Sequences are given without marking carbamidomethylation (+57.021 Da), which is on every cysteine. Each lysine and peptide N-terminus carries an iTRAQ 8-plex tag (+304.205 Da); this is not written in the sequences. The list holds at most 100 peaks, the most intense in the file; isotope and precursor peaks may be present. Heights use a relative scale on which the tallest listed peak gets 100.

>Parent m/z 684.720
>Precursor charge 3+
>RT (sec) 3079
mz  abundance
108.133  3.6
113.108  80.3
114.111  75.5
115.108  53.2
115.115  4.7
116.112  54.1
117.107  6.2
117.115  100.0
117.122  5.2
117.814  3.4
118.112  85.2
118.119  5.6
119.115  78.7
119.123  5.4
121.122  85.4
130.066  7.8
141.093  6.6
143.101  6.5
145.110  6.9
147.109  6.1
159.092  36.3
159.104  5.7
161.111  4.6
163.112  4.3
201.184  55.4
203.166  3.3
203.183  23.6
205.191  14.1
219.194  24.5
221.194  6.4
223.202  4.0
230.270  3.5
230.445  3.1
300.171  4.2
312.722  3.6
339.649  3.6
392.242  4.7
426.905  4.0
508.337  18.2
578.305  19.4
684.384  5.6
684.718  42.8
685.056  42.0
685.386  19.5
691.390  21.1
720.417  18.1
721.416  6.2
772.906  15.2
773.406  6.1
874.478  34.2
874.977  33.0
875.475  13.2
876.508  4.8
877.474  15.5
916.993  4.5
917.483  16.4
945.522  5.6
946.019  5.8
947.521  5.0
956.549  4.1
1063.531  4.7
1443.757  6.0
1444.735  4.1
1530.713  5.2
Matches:
  SGELWWLRPDGK (0.99)
Modifications: only the fixed ones
Formula: C81[13C]14H146N24[15N]2O24
Monoisotopic mass: 2051.1414 Da
Marked peaks:
- reporter ion, 113.108
- reporter ion, 114.111
- reporter ion, 115.108
- reporter ion, 115.115
- reporter ion, 116.112
- reporter ion, 117.107
- reporter ion, 117.115
- reporter ion, 117.122
- reporter ion, 118.112
- reporter ion, 118.119
- reporter ion, 119.115
- reporter ion, 119.123
- reporter ion, 121.122
- imm. W, 159.092
- b1+, 392.242
- y2+, 508.337
- b3+, 578.305
- parent+++, 684.718
- parent+++ M+1, 685.056
- parent+++ M+2, 685.386
- b4+, 691.390
- y4+, 720.417
- y4+ M+1, 721.416
- b10++, 772.906
- b10++ M+1, 773.406
- y5+, 876.508
- b5+, 877.474
- b6+, 1063.531

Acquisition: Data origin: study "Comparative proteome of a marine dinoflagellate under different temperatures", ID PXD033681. Material from Prorocentrum donghaiense was analysed. The study asks how temperature changes the proteome of the marine dinoflagellate Prorocentrum donghaiense. Cultures were acclimated semi-continuously at 19, 22, 25 and 28 °C, and two biological replicates per temperature were combined in one iTRAQ 8-plex set that was fractionated before LC-MS/MS. Conditions of this sample: material: cells; medium: K medium in filtered seawater (30 psu); itraq mix: 19, 22, 25 and 28 °C, two biological replicates each. The peptides come from proteins digested with trypsin. Which instrument and fragmentation? Q Exactive and HCD.